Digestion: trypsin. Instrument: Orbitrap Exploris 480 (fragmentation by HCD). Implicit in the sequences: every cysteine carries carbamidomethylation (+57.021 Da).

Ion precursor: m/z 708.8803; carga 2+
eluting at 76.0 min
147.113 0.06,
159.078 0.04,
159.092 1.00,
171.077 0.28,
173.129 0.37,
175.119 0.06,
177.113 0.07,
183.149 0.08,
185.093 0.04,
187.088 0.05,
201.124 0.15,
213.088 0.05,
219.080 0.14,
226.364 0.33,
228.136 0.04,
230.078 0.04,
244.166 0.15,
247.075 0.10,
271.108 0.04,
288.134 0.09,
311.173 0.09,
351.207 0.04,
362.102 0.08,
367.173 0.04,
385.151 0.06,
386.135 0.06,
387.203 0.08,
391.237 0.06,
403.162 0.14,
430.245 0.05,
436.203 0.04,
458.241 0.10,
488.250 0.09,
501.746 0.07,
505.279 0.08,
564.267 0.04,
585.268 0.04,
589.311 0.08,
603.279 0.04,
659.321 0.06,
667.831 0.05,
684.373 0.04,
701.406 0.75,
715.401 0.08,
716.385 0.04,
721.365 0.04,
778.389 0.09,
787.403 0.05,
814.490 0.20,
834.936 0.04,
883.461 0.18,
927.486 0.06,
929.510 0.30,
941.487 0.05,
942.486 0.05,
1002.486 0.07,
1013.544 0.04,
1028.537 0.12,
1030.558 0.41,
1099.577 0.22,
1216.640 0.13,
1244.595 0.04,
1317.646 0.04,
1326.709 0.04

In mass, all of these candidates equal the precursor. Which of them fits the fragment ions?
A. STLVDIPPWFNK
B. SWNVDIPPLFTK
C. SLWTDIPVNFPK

Answer: C
Count the b and y ions that match: 1 for A, 1 for B and 14 for C.

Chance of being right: 99%
Assigned peaks:
m/z 147.11: y1
m/z 244.17: y2
m/z 391.24: y3
m/z 505.28: y4
m/z 701.41: y6
m/z 351.21: y6(2+)
m/z 814.49: y7
m/z 929.51: y8
m/z 1030.56: y9
m/z 1216.64: y10
m/z 201.12: b2
m/z 387.20: b3
m/z 488.25: b4
m/z 603.28: b5
m/z 684.37: y6-17
m/z 1013.54: y9-17
m/z 585.27: b5-18
m/z 173.13: a2
m/z 288.13: internal WT
m/z 311.17: internal PVN
m/z 385.15: internal WTD-18
m/z 403.16: internal WTD
m/z 458.24: internal PVNF
m/z 159.09: W immonium